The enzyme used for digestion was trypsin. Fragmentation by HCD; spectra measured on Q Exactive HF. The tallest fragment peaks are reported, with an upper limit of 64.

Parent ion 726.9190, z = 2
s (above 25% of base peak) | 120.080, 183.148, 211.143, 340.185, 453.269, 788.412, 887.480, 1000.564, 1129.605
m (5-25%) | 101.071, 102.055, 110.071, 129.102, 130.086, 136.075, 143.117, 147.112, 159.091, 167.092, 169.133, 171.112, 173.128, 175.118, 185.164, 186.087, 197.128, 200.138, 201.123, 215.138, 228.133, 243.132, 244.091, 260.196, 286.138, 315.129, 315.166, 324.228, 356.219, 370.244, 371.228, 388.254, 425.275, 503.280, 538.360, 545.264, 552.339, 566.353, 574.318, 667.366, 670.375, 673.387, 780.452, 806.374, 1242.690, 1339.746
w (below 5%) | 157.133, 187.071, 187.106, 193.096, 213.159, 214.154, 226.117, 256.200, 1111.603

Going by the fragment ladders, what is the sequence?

The precursor at m/z 726.9190 with charge 2+ has a neutral mass of 1451.823 Da.

y series, read from the C-terminus, beginning at water plus a proton (19.018):
y1 147.112: +128.094 = K
y2 260.196: +113.084 = L/I
y3 388.254: +128.058 = Q
y4 503.280: +115.026 = D
y5 574.318: +71.038 = A
y6 673.387: +99.069 = V
y7 788.412: +115.025 = D
y8 887.480: +99.068 = V
y9 1000.564: +113.084 = L/I
y10 1129.605: +129.041 = E
y11 1242.690: +113.085 = L/I
y12 1339.746: +97.056 = P
Final y -> MH+: 113.08 = L/I

Take a proton (1.007) as the start and read the b series from the N-terminus:
b2 211.143: +210.136 = a gap that fits L/I + P (order open)
b3 324.228: +113.085 = L/I
b4 453.269: +129.041 = E
b5 566.353: +113.084 = L/I
b7 780.452: +214.099 = a gap that fits D + V (order open)

Sequence matched: IPLELVDVADQLK (theoretical mass 1451.824 Da). The ladders do not distinguish L from I.

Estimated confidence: confident
Fragment matches:
  147.112 y1
  260.196 y2
  388.254 y3
  503.280 y4
  574.318 y5
  673.387 y6
  788.412 y7
  887.480 y8
  1000.564 y9
  1129.605 y10
  1242.690 y11
  1339.746 y12
  670.375 y12++
  211.143 b2
  324.228 b3
  453.269 b4
  566.353 b5
  780.452 b7
  129.102 y1-H2O
  130.086 y1-NH3
  370.244 y3-H2O
  371.228 y3-NH3
  1111.603 y10-H2O
  183.148 a2
  425.275 a4
  538.360 a5
  143.117 int VA-CO
  171.112 int VA
  185.164 int LV-CO
  187.071 int AD
  213.159 int LV
  215.138 int LE-CO
  243.132 int LE
  244.091 int DQ
  286.138 int DVA
  315.129 int ADQ
  340.185 int PLE
  356.219 int LEL
  552.339 int PLELV
  667.366 int PLELVD
  101.071 Q immonium
  102.055 E immonium